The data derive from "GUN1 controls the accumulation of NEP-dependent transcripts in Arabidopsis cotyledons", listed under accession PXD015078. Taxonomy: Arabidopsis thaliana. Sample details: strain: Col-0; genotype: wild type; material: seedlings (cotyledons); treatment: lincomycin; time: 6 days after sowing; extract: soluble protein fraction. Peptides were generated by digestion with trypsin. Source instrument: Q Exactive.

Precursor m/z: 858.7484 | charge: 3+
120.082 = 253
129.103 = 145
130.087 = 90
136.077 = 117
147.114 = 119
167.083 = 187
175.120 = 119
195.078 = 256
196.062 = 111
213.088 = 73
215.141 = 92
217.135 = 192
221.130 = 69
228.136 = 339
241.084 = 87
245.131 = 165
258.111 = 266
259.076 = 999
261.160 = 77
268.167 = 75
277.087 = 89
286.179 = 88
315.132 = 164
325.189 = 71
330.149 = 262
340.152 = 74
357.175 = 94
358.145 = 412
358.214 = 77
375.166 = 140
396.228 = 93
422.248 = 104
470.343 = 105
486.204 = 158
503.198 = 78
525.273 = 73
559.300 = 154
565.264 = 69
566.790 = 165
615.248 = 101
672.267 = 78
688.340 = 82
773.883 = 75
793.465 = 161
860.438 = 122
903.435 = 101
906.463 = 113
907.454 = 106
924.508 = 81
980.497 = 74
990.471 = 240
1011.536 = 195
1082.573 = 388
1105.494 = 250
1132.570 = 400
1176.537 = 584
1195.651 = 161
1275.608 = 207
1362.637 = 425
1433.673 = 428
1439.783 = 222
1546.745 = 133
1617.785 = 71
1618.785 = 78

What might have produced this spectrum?
(-17.03)-QM(+15.99)VQEGALTALASVADSSQEHFQK 0.99

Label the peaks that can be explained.
259.076 -> b2; 1176.537 -> y10; 1433.673 -> y13; 1362.637 -> y12; 358.145 -> b3; 228.136 -> int(VQ); 258.111 -> int(QE); 330.149 -> a3; 195.078 -> b2-CH4SO; 120.082 -> F immonium; 1105.494 -> y9; 990.471 -> y8; 1275.608 -> y11; 315.132 -> int(QEG); 486.204 -> b4; 559.300 -> y4; 129.103 -> y1-H2O; 1546.745 -> y14; 147.114 -> y1; 907.454 -> y17-H2O^2+; 422.248 -> y3; 615.248 -> b5; 903.435 -> y7; 215.141 -> int(LT); 130.087 -> y1-NH3; 286.179 -> int(ALT); 688.340 -> y5; 1618.785 -> y15 isotope; 672.267 -> b6; 773.883 -> y14^2+; 268.167 -> int(ALT-H2O); 980.497 -> y19^2+; 1617.785 -> y15

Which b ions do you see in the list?
b2, b3, b4, b5 and b6.

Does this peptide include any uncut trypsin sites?
No missed sites.

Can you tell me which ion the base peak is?
That peak, m/z 259.076, is b2: the first 2 residues (QM), charge 1+.